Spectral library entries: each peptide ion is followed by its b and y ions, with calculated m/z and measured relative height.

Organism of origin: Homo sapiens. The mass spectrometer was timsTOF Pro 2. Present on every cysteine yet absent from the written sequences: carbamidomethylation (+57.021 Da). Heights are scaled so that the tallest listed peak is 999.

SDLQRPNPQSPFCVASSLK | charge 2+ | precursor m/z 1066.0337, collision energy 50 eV
505.298[608] y_5
600.310[958] b_5
764.397[669] y_7
811.406[999] b_7
1008.518[618] y_9
1036.517[968] b_9
1123.549[515] b_10

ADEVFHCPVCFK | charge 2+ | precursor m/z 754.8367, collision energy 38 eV
316.114[402] b_3
415.182[508] b_4
454.212[762] y_3
553.280[633] y_4
562.251[236] b_5
650.333[367] y_5
699.310[301] b_6
810.364[514] y_6
859.340[999] b_7
947.423[969] y_7
1055.462[337] b_9
1094.491[213] y_8

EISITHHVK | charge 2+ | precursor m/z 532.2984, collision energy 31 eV
243.134[271] b_2
383.240[999] y_3
520.299[317] y_4
621.347[872] y_5
734.431[211] y_6
818.416[278] b_7
821.463[464] y_7

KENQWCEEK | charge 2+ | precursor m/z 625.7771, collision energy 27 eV
276.155[835] y_2
405.198[860] y_3
565.229[999] y_4
686.326[538] b_5
751.308[759] y_5
879.367[436] y_6
975.399[702] b_7
993.409[455] y_7
1104.442[677] b_8
1122.452[190] y_8

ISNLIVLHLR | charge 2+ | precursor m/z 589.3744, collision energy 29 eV
201.123[100] b_2
288.203[141] y_2
315.166[329] b_3
425.262[208] y_3
428.250[270] b_4
538.346[358] y_4
541.334[204] b_5
637.414[999] y_5
640.403[114] b_6
750.498[633] y_6
753.487[76] b_7
863.583[197] y_7
890.546[31] b_8
977.625[279] y_8
1003.630[19] b_9
1064.657[115] y_9

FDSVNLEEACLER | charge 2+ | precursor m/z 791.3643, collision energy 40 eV
350.135[873] b_3
563.246[999] b_5
577.276[779] y_4
648.313[582] y_5
676.330[338] b_6
777.356[299] y_6
906.399[582] y_7
1019.483[472] y_8
1133.526[472] y_9
1319.626[448] y_11
1434.653[385] y_12

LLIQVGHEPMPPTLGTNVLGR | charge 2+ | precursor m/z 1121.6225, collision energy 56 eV
444.293[390] y_4
468.318[525] b_4
558.336[754] y_5
567.386[483] b_5
624.408[754] b_6
716.405[770] y_7
761.467[762] b_7
829.489[322] y_8
890.509[999] b_8
930.537[161] y_9
987.562[593] b_9
1027.589[737] y_10
1118.603[880] b_10
1124.642[694] y_11
1352.735[635] y_13
1481.778[76] y_14
1675.858[533] y_16
1684.909[415] b_16

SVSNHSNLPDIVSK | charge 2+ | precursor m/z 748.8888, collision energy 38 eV
446.297[645] y_4
525.242[999] b_5
561.324[740] y_5
658.377[348] y_6
771.461[626] y_7
839.401[803] b_8
885.504[594] y_8
972.536[190] y_9
1164.564[689] b_11
1310.670[215] y_12

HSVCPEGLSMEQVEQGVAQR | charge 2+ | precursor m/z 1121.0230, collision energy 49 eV
324.167[811] b_3
374.215[631] y_3
484.197[614] b_4
710.293[999] b_6
880.398[802] b_8
1014.533[704] y_9
1583.683[893] b_14

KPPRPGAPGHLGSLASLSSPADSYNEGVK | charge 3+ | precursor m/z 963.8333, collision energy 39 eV
479.309[697] b_4
546.288[999] y_5
704.420[855] b_7
718.910[559] b_15^2
762.426[513] b_16^2
818.968[697] b_17^2
906.000[821] b_19^2
995.553[500] b_10
1079.500[151] y_10
1166.532[440] y_11
1366.649[473] y_13

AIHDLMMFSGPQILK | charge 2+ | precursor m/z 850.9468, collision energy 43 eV
260.197[577] y_2
322.187[877] b_3
437.214[747] b_4
550.298[999] b_5
598.392[577] y_5
655.414[901] y_6
742.446[674] y_7
812.379[503] b_7
889.514[975] y_8
959.448[187] b_8
1020.555[569] y_9
1046.480[292] b_9
1103.501[341] b_10
1151.595[512] y_10
1328.613[975] b_12

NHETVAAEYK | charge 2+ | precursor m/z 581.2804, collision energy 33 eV
310.176[507] y_2
381.152[503] b_3
482.199[283] b_4
510.256[547] y_4
581.268[999] b_5
581.293[311] y_5
652.305[421] b_6
723.342[279] b_7
781.409[248] y_7
852.385[311] b_8
910.452[779] y_8

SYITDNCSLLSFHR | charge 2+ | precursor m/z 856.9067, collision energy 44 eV
251.103[408] b_2
312.178[412] y_2
459.246[634] y_3
546.278[999] y_4
659.362[611] y_5
772.446[329] y_6
859.478[159] y_7
1019.509[174] y_8
1133.552[285] y_9
1248.579[337] y_10
1349.627[44] y_11

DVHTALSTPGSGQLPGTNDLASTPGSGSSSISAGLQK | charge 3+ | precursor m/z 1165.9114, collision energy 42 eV
524.246[887] b_5
603.346[651] y_6
626.302[243] b_13^2
637.330[762] b_6
638.331[999] y_14^2
682.844[762] b_14^2
688.854[513] y_15^2
724.362[861] b_7
803.462[329] y_8
825.410[348] b_8
890.494[322] y_9
979.484[657] b_10
1017.000[296] b_21^2
1018.001[624] y_22^2
1060.516[776] b_22^2
1066.516[657] b_11
1066.527[585] y_23^2
1111.040[894] b_23^2
1251.596[355] b_13
1275.654[243] y_14
1364.680[434] b_14
1463.734[329] y_16
1490.710[651] b_32^2